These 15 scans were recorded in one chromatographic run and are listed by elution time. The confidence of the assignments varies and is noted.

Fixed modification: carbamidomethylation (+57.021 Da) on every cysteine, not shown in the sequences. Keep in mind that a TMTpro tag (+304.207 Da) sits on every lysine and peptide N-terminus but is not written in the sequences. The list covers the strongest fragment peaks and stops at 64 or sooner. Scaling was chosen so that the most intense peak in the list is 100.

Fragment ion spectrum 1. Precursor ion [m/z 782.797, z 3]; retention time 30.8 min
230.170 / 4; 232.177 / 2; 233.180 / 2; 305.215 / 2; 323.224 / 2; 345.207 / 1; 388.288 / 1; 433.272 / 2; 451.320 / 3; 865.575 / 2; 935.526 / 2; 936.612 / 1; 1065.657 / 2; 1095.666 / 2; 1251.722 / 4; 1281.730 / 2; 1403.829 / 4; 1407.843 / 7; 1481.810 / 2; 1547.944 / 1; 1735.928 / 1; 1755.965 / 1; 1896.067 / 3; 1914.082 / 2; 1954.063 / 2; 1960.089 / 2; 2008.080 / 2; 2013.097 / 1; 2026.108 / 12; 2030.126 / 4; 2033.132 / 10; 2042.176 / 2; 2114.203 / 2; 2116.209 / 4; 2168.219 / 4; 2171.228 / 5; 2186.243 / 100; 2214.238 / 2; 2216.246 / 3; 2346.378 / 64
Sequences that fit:
1. QKAEADKN(-nh3)DK (tentative, 40%)
Assignments: 305.215: tag ion, 433.272: b1, 451.320: y1, 865.575: b2, 936.612: b3, 1065.657: b4, 1095.666: y4, 1251.722: b6, 1281.730: y6, 1481.810: y8, 1896.067: b9, 2346.378: parent

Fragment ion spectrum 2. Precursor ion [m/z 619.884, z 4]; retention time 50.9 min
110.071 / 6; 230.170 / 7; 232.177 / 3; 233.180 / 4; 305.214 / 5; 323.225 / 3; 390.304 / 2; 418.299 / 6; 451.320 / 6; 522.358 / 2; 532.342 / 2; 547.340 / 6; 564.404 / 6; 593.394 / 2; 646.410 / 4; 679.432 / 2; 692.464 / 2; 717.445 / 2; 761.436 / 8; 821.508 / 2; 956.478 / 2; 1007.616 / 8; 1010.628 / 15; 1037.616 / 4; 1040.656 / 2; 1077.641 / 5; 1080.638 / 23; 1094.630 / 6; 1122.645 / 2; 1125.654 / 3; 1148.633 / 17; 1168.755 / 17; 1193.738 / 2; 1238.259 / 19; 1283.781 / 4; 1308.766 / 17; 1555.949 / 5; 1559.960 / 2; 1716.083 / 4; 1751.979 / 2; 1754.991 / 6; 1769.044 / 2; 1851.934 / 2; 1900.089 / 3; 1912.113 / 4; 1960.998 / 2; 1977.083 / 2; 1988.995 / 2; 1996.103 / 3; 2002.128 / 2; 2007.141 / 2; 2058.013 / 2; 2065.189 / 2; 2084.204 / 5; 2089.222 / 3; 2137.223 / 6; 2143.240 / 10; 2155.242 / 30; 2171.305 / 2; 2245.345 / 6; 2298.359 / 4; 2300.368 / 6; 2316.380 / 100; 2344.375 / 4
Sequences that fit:
1. IEVDKN(deam)GKDIK (confident, 99%)
Intensity explained: 20%
Cleavages seen: 9 of 10
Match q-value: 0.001
Assignments: 305.214: tag ion, 390.304: a1, 418.299: b1, 451.320: y1, 547.340: b2, 564.404: y2, 646.410: b3, 679.432: y3, 761.436: b4, 1168.755: y5, 1193.738: b5, 1283.781: y6, 1308.766: b6, 1716.083: y7

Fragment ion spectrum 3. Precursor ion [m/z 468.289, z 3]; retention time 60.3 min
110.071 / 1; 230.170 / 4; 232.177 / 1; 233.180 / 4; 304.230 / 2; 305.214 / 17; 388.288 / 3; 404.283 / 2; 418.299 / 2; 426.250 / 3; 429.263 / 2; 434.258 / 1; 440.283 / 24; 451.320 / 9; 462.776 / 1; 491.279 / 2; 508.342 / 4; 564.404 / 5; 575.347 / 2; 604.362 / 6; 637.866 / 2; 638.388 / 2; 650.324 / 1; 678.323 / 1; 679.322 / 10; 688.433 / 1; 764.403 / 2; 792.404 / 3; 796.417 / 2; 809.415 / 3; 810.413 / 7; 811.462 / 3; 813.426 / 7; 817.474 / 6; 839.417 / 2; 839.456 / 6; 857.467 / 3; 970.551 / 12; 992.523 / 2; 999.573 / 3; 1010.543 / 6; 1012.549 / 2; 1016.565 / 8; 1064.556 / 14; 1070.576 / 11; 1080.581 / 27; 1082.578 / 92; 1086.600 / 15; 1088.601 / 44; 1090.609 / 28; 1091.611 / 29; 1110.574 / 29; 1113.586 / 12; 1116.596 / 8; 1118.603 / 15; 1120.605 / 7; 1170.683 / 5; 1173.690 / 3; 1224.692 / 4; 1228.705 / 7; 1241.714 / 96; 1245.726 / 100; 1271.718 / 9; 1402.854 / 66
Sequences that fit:
1. VGNIEIK with a sodium ion in place of a proton (+21.982 Da) (unlocalised) (tentative, 40%)
Assignments: 305.214: tag ion, 404.283: b1, 451.320: y1, 462.776: y5-H2O++, 564.404: y2, 575.347: b3, 688.433: b4, 811.462: a5, 839.456: b5, 999.573: y6, 1402.854: parent

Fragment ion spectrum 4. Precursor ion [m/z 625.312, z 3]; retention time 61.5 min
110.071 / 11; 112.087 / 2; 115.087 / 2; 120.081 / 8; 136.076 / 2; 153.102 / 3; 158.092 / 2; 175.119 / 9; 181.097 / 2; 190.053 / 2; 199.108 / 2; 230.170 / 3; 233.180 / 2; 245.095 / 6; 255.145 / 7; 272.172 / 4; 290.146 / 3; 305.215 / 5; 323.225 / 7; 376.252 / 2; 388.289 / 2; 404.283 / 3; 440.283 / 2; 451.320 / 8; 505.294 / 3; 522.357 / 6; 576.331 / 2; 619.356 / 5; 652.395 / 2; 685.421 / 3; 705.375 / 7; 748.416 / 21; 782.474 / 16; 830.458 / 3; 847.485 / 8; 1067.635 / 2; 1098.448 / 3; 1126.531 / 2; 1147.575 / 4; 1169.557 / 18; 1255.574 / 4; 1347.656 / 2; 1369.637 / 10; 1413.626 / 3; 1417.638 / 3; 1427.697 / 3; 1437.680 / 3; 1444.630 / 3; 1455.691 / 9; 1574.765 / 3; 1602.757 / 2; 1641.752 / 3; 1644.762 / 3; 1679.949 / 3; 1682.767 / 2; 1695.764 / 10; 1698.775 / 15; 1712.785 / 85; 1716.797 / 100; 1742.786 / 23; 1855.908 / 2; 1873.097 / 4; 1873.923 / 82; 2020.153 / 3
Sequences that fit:
1. AEAEAQAEELSFPR with a sodium ion in place of a proton (+21.982 Da); the site is not settled (fairly confident, 90%)
Assignments: 112.087: immonium R-NH3, 120.081: immonium F, 158.092: y1-NH3, 175.119: y1, 255.145: y2-NH3, 272.172: y2, 305.215: tag ion, 376.252: b1, 505.294: b2, 576.331: b3, 619.356: y5, 705.375: b4, 1126.531: b8, 1169.557: y10, 1255.574: b9, 1369.637: y12, 1427.697: a11, 1437.680: b11-H2O, 1455.691: b11, 1574.765: a12, 1602.757: b12, 1873.923: parent

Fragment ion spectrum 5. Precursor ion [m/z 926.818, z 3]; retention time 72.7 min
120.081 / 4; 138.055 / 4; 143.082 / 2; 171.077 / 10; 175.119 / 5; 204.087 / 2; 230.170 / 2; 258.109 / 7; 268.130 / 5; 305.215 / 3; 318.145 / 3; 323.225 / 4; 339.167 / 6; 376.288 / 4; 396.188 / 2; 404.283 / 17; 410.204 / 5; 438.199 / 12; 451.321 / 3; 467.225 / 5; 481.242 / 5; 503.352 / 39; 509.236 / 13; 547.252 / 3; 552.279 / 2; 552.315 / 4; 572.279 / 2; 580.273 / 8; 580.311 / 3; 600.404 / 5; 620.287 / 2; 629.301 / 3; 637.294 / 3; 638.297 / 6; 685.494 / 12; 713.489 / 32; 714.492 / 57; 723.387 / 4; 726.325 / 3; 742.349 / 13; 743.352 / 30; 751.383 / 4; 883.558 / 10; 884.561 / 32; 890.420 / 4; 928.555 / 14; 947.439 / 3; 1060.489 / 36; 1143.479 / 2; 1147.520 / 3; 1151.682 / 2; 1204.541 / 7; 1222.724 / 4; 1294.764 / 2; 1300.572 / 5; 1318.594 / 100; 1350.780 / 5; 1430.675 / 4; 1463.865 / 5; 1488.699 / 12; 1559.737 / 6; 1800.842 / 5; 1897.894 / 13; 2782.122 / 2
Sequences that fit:
1. VVPLP(ox)GPP(ox)GAAGLP(ox)GSP(ox)GFP(ox)GPQGDR (doubtful, 15%)
2. VVPLP(ox)GP(ox)P(ox)GAAGLP(ox)GSPGFP(ox)GPQGDR (doubtful, 10%)
3. VVPLP(ox)GP(ox)P(ox)GAAGLPGSP(ox)GFP(ox)GPQGDR (doubtful, 10%)
The site of the modification is ambiguous.
Assignments under the best match: 120.081: immonium F, 175.119: y1, 258.109: internal P(ox)GS, 268.130: internal P(ox)GP, 305.215: tag ion, 318.145: internal P(ox)GF, 339.167: internal PP(ox)GA, 376.288: a1, 396.188: internal P(ox)GPQ, 404.283: b1, 410.204: internal PP(ox)GAA, 438.199: internal P(ox)GPP(ox)G, 467.225: internal PP(ox)GAAG, 503.352: b2, 509.236: internal P(ox)GPP(ox)GA, 572.279: y5, 600.404: b3, 629.301: y6, 685.494: a4, 713.489: b4, 742.349: y7, 883.558: b6

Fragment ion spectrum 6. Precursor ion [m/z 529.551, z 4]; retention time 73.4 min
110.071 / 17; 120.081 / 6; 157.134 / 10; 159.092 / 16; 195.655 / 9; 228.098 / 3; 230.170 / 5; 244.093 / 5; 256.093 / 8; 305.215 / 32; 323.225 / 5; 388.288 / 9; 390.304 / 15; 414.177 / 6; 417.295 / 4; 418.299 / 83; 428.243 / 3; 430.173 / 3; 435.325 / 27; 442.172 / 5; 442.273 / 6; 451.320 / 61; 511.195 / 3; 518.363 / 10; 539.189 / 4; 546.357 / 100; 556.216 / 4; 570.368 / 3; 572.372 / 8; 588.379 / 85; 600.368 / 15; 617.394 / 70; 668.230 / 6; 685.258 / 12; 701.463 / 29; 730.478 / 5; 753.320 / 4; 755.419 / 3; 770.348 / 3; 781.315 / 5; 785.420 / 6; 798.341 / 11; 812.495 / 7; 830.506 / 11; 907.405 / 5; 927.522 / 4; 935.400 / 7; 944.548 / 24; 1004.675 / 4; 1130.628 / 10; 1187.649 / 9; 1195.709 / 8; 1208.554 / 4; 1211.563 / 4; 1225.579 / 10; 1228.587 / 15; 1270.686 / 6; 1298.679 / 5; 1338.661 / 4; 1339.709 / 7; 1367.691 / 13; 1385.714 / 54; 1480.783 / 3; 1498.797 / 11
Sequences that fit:
1. LQALDT(-h2o)GWNELHK (leaning, 70%)
2. LQALD(-h2o)TGWNELHK (doubtful, 20%)
The site of the modification is ambiguous.
Assignments under the best match: 110.071: immonium H, 159.092: immonium W, 244.093: internal NE, 256.093: internal DT(-h2o)G, 305.215: tag ion, 390.304: a1, 418.299: b1, 430.173: internal WNE, 442.172: internal DT(-h2o)GW, 451.320: y1, 518.363: a2, 546.357: b2, 570.368: y2-H2O, 588.379: y2, 600.368: b3-NH3, 617.394: b3, 701.463: y3, 730.478: b4, 785.420: y11++, 812.495: y4-H2O, 830.506: y4, 927.522: y5-NH3, 944.548: y5, 1130.628: y6, 1187.649: y7, 1270.686: y8, 1385.714: y9, 1480.783: y10-H2O, 1498.797: y10

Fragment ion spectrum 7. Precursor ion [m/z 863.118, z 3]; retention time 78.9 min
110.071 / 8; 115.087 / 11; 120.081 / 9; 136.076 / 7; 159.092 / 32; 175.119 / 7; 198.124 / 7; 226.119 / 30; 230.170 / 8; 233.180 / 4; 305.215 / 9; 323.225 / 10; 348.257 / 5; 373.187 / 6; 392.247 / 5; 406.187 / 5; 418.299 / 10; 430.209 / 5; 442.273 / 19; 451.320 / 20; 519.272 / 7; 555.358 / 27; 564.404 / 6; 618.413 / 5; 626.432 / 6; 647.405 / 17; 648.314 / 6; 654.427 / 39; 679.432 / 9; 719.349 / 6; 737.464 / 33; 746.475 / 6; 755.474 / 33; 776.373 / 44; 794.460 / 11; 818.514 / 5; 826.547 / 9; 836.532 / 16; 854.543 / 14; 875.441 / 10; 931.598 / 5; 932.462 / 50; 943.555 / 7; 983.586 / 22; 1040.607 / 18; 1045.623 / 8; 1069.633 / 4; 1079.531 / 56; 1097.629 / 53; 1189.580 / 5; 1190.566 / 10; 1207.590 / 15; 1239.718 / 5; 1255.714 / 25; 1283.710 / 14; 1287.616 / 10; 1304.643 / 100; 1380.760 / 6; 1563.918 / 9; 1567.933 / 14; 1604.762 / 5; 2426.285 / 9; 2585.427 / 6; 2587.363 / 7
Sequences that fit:
1. HLVTVEGGWPQFGVGAEICAR (confident, 99%)
Intensity explained: 79%
Cleavages seen: 19 of 20
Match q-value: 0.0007
Assignments: 110.071: immonium H, 120.081: immonium F, 159.092: immonium W, 175.119: y1, 198.124: internal PQ-CO, 226.119: internal PQ, 305.215: tag ion, 373.187: internal PQF, 406.187: y3, 430.209: internal PQFG, 442.273: b1, 519.272: y4, 555.358: b2, 626.432: a3, 648.314: y5, 654.427: b3, 719.349: y6, 737.464: b4-H2O, 755.474: b4, 776.373: y7, 826.547: a5, 836.532: b5-H2O, 854.543: b5, 875.441: y8, 932.462: y9, 983.586: b6, 1040.607: b7, 1069.633: a8, 1079.531: y10, 1097.629: b8, 1189.580: y11-H2O, 1190.566: y11-NH3, 1207.590: y11, 1255.714: a9, 1283.710: b9, 1287.616: y12-NH3, 1304.643: y12, 1380.760: b10, 1604.762: y15

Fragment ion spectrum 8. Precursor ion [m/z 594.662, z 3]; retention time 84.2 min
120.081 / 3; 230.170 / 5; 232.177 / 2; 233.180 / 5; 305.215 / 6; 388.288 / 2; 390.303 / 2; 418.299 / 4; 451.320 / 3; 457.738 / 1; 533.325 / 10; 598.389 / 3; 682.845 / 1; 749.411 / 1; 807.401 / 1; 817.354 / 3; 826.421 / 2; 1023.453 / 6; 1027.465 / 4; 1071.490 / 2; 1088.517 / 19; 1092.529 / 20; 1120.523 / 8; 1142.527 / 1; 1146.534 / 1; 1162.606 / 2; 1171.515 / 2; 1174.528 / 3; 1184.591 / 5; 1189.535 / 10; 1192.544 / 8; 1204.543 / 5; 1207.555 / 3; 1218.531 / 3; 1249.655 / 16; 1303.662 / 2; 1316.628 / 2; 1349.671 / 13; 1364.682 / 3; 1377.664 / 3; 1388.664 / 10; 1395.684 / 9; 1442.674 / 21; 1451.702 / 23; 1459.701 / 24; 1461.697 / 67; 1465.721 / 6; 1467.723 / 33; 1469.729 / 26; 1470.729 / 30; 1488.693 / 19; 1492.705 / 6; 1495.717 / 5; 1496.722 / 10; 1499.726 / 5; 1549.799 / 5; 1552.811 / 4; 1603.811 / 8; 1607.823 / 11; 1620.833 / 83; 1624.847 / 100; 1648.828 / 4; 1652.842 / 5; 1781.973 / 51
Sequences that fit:
1. IDCNLLEFK + a sodium ion in place of a proton (+21.982 Da) (site open) (tentative, 40%)
Assignments: 120.081: immonium F, 305.215: tag ion, 390.303: a1, 418.299: b1, 451.320: y1, 533.325: b2, 598.389: y2, 682.845: y8++, 749.411: y3, 807.401: b4, 1184.591: b7, 1249.655: y7, 1364.682: y8, 1781.973: parent

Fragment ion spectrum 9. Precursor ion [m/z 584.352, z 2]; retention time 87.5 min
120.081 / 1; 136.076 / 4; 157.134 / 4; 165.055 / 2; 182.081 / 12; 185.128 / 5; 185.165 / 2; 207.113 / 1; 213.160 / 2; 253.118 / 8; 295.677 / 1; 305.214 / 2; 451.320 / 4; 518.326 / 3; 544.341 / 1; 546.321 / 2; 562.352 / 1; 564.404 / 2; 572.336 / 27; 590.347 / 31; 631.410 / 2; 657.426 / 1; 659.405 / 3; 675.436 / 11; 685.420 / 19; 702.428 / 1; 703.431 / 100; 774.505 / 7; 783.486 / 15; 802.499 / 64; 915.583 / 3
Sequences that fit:
1. SPTLVIAY (confident, 99%)
Intensity explained: 88%
Cleavages seen: 5 of 7
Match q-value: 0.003
Assignments: 136.076: immonium Y, 157.134: internal IA-CO, 182.081: y1, 185.128: internal IA, 185.165: internal LV-CO, 213.160: internal LV, 253.118: y2, 305.214: tag ion, 562.352: a3, 572.336: b3-H2O, 590.347: b3, 675.436: a4, 685.420: b4-H2O, 703.431: b4, 774.505: a5, 802.499: b5, 915.583: b6

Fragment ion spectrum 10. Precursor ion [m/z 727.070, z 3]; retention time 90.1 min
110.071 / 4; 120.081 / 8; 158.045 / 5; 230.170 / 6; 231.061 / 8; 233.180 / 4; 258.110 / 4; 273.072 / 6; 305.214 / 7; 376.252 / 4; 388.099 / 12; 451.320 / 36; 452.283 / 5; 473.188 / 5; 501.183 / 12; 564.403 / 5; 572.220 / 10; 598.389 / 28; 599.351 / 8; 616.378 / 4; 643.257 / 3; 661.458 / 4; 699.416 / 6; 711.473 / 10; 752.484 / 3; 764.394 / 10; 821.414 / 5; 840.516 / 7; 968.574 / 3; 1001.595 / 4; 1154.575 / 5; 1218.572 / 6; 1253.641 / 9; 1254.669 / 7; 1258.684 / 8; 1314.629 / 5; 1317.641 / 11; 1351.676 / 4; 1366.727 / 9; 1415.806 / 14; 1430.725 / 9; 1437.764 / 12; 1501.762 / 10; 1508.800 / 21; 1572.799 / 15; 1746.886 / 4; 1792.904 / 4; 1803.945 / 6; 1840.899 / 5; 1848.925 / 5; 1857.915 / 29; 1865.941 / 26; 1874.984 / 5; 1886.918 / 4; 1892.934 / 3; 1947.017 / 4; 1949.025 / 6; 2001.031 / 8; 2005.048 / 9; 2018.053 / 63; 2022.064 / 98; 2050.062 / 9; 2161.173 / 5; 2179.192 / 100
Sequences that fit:
1. ACIDTALENLSTLK with a sodium ion in place of a proton (+21.982 Da); the site is not settled (tentative, 40%)
Assignments: 305.214: tag ion, 376.252: b1, 451.320: y1, 564.403: y2, 752.484: y4, 764.394: b4, 1314.629: b9, 1415.806: y10, 1803.945: y13, 2179.192: parent

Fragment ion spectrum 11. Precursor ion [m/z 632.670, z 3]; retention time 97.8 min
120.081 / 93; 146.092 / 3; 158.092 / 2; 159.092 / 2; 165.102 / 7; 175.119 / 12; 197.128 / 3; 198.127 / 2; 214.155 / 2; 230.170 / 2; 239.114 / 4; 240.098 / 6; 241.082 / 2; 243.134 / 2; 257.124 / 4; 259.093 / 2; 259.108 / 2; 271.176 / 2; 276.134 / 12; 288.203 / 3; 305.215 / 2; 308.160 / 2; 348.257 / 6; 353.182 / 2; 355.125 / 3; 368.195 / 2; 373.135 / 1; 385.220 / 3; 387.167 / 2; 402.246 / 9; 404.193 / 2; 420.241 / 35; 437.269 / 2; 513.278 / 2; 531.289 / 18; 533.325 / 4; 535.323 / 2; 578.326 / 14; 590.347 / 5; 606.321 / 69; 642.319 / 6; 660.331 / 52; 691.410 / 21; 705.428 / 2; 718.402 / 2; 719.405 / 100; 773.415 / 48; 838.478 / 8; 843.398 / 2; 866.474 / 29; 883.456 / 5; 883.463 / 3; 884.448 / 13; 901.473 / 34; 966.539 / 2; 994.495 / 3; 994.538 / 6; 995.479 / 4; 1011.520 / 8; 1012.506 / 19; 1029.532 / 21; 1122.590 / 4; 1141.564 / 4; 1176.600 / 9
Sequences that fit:
1. DWLFQQIEENLR at M+1 (confident, 99%)
Intensity explained: 89%
Cleavages seen: 11 of 11
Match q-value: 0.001
Assignments: 120.081: immonium F, 158.092: y1-NH3, 159.092: immonium W, 175.119: y1, 241.082: internal EE-H2O, 243.134: internal IE, 257.124: internal QQ, 259.093: internal EE, 271.176: y2-NH3, 276.134: internal FQ, 288.203: y2, 305.215: tag ion, 355.125: internal EEN-H2O, 373.135: internal EEN, 385.220: y3-NH3, 402.246: y3, 404.193: internal FQQ, 420.241: b1, 513.278: y4-H2O, 531.289: y4, 578.326: a2, 606.321: b2, 642.319: y5-H2O, 660.331: y5, 691.410: a3, 719.405: b3, 773.415: y6, 838.478: a4, 866.474: b4, 883.463: y7-H2O, 884.448: y7-NH3, 901.473: y7, 966.539: a5, 994.538: b5, 1011.520: y8-H2O, 1012.506: y8-NH3, 1029.532: y8, 1122.590: b6, 1176.600: y9

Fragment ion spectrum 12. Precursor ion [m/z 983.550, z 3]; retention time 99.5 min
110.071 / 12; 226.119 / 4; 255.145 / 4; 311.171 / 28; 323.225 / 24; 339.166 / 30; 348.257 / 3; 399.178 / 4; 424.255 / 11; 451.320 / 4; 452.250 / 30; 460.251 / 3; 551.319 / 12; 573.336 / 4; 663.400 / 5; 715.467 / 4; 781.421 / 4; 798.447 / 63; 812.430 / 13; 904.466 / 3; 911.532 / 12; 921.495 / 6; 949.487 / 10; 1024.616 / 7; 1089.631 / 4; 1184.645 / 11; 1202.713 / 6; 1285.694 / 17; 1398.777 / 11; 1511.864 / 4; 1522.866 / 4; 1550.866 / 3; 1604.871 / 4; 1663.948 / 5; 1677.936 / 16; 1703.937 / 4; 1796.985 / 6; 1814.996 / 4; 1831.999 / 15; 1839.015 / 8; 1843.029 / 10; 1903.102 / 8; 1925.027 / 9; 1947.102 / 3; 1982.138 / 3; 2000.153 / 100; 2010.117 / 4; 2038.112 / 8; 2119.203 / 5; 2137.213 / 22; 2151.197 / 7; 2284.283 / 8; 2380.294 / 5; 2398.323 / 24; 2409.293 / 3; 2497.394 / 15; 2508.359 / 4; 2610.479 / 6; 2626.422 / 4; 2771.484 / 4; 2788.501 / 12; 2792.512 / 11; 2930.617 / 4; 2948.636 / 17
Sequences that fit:
1. QGGLLVN(-nh3)FHPSILTCLLPQLTSPR (doubtful, 25%)
2. Q(-nh3)GGLLVNFHPSILTCLLPQLTSPR (doubtful, 10%)
The site of the modification is ambiguous.
Assignments under the best match: 110.071: immonium H, 255.145: y2-NH3, 460.251: y4, 573.336: y5, 781.421: y7-NH3, 798.447: y7, 911.532: y8, 1024.616: y9, 1184.645: y10, 1285.694: y11, 1398.777: y12, 1511.864: y13, 1522.866: a12, 1550.866: b12, 1663.948: b13, 1677.936: y15-H2O, 1814.996: y16-H2O, 1925.027: b15, 2010.117: a16, 2038.112: b16, 2151.197: b17, 2948.636: parent

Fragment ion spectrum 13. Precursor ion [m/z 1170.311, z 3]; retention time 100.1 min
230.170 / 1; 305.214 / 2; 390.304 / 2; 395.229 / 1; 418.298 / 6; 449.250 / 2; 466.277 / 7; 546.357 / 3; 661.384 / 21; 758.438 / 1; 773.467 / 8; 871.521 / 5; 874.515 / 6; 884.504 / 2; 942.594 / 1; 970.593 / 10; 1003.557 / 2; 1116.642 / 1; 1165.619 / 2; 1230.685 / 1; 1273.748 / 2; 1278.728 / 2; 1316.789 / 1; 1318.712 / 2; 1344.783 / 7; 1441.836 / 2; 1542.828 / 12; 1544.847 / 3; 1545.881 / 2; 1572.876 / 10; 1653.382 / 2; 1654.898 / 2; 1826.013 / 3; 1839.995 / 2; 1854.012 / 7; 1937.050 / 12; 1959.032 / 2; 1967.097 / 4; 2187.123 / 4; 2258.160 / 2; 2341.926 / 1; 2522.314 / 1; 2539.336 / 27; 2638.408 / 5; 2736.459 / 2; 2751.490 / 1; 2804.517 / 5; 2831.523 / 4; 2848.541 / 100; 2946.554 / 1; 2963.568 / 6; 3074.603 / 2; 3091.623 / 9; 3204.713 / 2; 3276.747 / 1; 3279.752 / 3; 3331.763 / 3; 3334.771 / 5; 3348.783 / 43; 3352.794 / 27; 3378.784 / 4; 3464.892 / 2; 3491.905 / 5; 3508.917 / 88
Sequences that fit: unassigned

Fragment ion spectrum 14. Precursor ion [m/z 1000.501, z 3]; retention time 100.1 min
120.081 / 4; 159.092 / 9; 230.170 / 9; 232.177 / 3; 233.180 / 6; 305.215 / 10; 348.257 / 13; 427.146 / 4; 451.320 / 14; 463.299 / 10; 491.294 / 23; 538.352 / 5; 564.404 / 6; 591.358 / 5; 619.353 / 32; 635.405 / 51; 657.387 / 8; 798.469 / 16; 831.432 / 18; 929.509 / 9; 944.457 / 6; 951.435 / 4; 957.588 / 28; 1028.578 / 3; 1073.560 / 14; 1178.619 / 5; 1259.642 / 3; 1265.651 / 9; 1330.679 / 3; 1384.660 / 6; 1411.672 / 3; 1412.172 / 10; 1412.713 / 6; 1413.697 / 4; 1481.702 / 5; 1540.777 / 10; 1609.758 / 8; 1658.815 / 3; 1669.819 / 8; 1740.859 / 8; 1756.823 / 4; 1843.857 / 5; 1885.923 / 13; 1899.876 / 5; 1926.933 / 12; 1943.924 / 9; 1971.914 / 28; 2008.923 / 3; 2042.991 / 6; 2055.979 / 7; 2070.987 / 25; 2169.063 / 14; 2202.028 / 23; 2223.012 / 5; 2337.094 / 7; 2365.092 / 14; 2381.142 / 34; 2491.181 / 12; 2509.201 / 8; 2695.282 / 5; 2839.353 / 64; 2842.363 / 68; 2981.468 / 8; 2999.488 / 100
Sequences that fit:
1. WQPDIEWAEQFSGAVMYPSK with a sodium ion in place of a proton (+21.982 Da); the site is not settled (fairly confident, 90%)
Assignments: 120.081: immonium F, 159.092: immonium W, 305.215: tag ion, 451.320: y1, 463.299: a1, 491.294: b1, 538.352: y2, 591.358: a2, 619.353: b2, 635.405: y3, 798.469: y4, 831.432: b4, 929.509: y5, 1028.578: y6, 1073.560: b6, 1259.642: b7, 1330.679: b8, 1481.702: b9, 1609.758: b10, 1669.819: y12, 1740.859: y13, 1756.823: b11, 1843.857: b12, 1926.933: y14, 1943.924: a14, 1971.914: b14, 2042.991: a15, 2055.979: y15, 2070.987: b15, 2169.063: y16, 2202.028: b16, 2337.094: a17, 2365.092: b17, 2381.142: y18, 2491.181: y19-H2O, 2509.201: y19, 2999.488: parent

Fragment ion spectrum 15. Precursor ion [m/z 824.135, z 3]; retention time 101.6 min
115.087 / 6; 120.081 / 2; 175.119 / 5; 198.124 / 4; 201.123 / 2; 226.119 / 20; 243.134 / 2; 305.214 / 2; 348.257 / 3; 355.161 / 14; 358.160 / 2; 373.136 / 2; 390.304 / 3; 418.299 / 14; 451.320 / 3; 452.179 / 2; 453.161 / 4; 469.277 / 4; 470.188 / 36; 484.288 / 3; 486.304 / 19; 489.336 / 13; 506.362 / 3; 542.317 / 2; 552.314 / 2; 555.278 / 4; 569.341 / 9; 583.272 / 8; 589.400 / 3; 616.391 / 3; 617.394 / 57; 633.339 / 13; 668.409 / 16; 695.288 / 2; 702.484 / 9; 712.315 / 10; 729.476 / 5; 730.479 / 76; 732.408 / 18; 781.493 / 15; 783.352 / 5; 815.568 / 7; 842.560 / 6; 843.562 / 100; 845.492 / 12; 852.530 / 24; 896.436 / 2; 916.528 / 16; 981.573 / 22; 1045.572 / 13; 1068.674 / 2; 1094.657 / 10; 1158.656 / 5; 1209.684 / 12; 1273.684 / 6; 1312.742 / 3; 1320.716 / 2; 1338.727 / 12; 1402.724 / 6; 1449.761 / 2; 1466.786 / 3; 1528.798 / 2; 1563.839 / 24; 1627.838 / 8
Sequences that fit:
1. IAQLLPQEDLEALVM(ox)PTLR (confident, 99%)
Intensity explained: 91%
Cleavages seen: 15 of 18
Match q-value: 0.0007
Assignments: 175.119: y1, 198.124: internal PQ-CO, 226.119: internal PQ, 243.134: internal LE, 305.214: tag ion, 355.161: internal PQE, 358.160: internal EDL, 373.136: internal QED, 390.304: a1, 418.299: b1, 469.277: y4-NH3, 470.188: internal PQED, 486.304: y4, 489.336: b2, 569.341: y5-CH4SO, 583.272: internal PQEDL, 589.400: a3, 617.394: b3, 633.339: y5, 668.409: y6-CH4SO, 702.484: a4, 712.315: internal PQEDLE, 730.479: b4, 732.408: y6, 781.493: y7-CH4SO, 815.568: a5, 843.562: b5, 845.492: y7, 852.530: y8-CH4SO, 916.528: y8, 981.573: y9-CH4SO, 1045.572: y9, 1068.674: b7, 1094.657: y10-CH4SO, 1158.656: y10, 1209.684: y11-CH4SO, 1273.684: y11, 1312.742: b9, 1338.727: y12-CH4SO, 1402.724: y12, 1466.786: y13-CH4SO, 1563.839: y14-CH4SO, 1627.838: y14

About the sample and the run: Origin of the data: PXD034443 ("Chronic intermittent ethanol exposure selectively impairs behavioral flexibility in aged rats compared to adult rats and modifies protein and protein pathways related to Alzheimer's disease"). The sample analysed here came from Rattus norvegicus. Digestion enzyme: trypsin. The instrument used was Q Exactive HF.